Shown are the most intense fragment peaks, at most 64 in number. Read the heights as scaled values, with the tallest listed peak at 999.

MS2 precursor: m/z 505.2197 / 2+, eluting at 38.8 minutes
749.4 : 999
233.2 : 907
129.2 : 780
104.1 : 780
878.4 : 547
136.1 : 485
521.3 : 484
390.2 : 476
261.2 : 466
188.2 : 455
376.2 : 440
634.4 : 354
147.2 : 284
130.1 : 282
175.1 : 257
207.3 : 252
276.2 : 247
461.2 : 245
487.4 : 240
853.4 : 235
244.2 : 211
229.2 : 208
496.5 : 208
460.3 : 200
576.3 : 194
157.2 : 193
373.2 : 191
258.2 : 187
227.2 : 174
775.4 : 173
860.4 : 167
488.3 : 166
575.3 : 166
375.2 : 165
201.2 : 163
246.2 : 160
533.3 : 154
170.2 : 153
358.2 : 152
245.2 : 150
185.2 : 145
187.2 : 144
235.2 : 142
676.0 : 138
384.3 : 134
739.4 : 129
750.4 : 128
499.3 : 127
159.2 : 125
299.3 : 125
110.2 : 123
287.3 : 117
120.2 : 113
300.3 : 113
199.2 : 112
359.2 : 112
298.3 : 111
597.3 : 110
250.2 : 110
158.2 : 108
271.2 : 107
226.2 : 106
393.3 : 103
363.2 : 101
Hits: {"MEDIMNEK": 0.99}
PTMs: none
Theoretical neutral mass: 1008.4256 Da
Precursor mass error: -0.8 ppm
Matched intensity: 45%
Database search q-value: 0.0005
Protein match: Uncharacterized protein (SPN3US_0228, G5DEX1)
Residues whose order the peaks leave open: none
Annotated peaks: {"y1": 147.2, "y2": 276.2, "y3": 390.2, "y4": 521.3, "y5": 634.4, "y6": 749.4, "y6++": 375.2, "y7": 878.4, "b3": 376.2, "y1-H2O": 129.2, "y2-H2O": 258.2, "y3-NH3": 373.2, "y7-H2O": 860.4, "a2": 233.2, "b2 or y4++": 261.2, "precursor-H2O++": 496.5, "y6 iso1": 750.4}

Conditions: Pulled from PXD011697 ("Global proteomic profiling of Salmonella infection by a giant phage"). The sample was obtained from Salmonella phage SPN3US. Conditions of this sample: material: cells; medium: M9CA medium with glucose. Enzyme: trypsin. The mass spectrometer used for acquisition was Orbitrap Fusion Lumos. Expect fragment mass errors of up to 0.5 m/z.